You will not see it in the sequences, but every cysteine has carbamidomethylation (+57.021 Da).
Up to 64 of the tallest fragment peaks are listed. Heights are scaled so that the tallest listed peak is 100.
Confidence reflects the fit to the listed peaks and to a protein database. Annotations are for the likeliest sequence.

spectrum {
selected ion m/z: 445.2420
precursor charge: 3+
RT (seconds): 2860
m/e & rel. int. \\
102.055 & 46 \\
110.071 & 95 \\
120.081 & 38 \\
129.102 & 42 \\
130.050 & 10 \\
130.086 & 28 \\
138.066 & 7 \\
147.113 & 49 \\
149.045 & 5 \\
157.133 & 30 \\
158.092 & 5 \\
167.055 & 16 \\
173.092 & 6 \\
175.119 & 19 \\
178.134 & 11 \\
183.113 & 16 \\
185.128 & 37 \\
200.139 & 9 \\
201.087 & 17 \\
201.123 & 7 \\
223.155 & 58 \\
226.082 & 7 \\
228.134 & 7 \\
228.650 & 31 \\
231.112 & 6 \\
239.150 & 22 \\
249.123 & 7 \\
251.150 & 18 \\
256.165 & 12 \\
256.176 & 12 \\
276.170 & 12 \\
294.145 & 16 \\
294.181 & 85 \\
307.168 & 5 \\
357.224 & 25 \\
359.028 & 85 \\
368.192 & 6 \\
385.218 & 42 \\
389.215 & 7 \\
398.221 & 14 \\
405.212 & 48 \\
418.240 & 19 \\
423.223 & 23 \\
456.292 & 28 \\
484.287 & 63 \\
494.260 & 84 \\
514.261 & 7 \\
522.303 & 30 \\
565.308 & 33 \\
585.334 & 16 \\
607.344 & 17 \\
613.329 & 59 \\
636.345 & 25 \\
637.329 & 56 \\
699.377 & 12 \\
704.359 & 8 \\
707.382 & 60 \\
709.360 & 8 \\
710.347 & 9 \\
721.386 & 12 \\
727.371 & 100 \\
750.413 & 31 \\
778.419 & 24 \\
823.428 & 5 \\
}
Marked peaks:
102.06 → immonium E
120.08 → b2-NH3++
129.10 → y1-H2O
130.09 → y1-NH3
147.11 → y1
157.13 → int. LA-CO
173.09 → int. AE-CO
185.13 → int. LA
200.14 → int. NL-CO
201.09 → int. AE
228.13 → int. NL
239.15 → b2-NH3
256.18 → b2
276.17 → y2-H2O
294.18 → y2
307.17 → b5++
357.22 → a3
368.19 → b3-NH3
385.22 → b3
405.21 → y3-H2O
423.22 → y3
456.29 → a4
484.29 → b4
494.26 → y4
514.26 → int. REVE
585.33 → a5
607.34 → y5
613.33 → b5
699.38 → a6
704.36 → y6-NH3
709.36 → b6-H2O
710.35 → b6-NH3
721.39 → y6
727.37 → b6
823.43 → b7-NH3
Call: VREVENLAEFK - 99%
Modified residues: none
Elemental formula: C59H96N16O19
Intensity explained: 58%
Bond coverage: 9 of 10
Protein match: Thioredoxin (LOC127379178, A0A8C4ED52)
Residues: 2-12

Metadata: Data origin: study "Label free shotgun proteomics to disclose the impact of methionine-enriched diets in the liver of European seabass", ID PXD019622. Sample species: Dicentrarchus labrax. Sample conditions: material: liver; time: 85 days of feeding. The digest was prepared with trypsin. Instrument: Q Exactive.